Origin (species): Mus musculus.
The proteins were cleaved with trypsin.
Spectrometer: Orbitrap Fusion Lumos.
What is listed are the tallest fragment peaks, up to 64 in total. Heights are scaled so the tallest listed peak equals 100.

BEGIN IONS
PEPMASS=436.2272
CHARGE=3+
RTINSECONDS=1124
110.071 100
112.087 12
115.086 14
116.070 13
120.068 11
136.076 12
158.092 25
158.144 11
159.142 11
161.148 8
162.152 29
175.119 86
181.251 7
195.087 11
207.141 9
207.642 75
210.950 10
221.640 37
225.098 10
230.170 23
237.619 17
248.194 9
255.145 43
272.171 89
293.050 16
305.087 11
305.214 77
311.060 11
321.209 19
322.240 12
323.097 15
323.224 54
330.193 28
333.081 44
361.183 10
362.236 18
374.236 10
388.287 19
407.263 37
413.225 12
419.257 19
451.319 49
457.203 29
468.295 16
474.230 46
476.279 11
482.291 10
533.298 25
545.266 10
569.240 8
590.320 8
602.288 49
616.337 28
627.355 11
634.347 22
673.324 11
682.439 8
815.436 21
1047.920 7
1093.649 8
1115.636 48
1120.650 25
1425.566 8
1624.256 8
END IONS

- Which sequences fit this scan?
  #1 (+304.21)-GGGGTAGAP(+15.99)GER, 90%

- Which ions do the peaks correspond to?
  112.09 is imm(R-NH3) | 158.09 is y1-NH3 | 175.12 is y1 | 237.62 is y4^2 | 305.21 is tag ion | 361.18 is y3 | 362.24 is b1 | 419.26 is b2 | 457.20 is y4-NH3 | 474.23 is y4 | 476.28 is b3 | 533.30 is b4 | 545.27 is y5 | 602.29 is y6 | 616.34 is b5-H2O | 634.35 is b5 | 673.32 is y7 | 815.44 is b8-H2O

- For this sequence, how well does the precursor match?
  The error is 0.0 ppm relative to the theoretical m/z of 436.2272.

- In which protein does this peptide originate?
  Collagen alpha-3(VI) chain (Col6a3, E9PWQ3), residues 2249 to 2260.

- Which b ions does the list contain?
  b1, b2, b3, b4 and b5.